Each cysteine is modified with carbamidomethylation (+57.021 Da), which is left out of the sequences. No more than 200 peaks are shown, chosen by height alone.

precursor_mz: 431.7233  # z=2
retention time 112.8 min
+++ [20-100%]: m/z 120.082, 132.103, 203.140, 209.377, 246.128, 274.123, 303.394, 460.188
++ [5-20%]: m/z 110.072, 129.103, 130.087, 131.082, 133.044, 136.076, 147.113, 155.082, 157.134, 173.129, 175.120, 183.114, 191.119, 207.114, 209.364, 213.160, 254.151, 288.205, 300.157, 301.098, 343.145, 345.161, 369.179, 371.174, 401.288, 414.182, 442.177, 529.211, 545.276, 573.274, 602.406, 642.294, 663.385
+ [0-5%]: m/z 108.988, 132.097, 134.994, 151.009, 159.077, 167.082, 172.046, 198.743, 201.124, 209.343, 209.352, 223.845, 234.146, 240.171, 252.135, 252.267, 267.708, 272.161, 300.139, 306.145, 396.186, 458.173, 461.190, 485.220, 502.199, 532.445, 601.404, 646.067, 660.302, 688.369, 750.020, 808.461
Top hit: CIADLSAL
How sure: 0.99
Calculated mass: 861.4266 Da
Precursor error: +6.3 ppm
Share of listed intensity explained: 41%
Bond coverage: 6 of 7
Taxon: Drosophila melanogaster
Observed mass: 861.432 Da
Termini: one end was not made by the enzyme
Fragment assignments:
y1	132.103
y2	203.140
b2	274.123
b3	345.161
b4	460.188
b5	573.274
b6	660.302
y3-H2O	272.161
b4-H2O	442.177
b6-H2O	642.294
a1	133.044
a2	246.128
a5	545.276
int. IAD	300.157
b4 13C	461.190

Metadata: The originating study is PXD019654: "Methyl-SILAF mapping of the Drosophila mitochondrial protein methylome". Sample origin: Drosophila melanogaster. Enzymatic digestion was performed using trypsin. Fragmentation = HCD.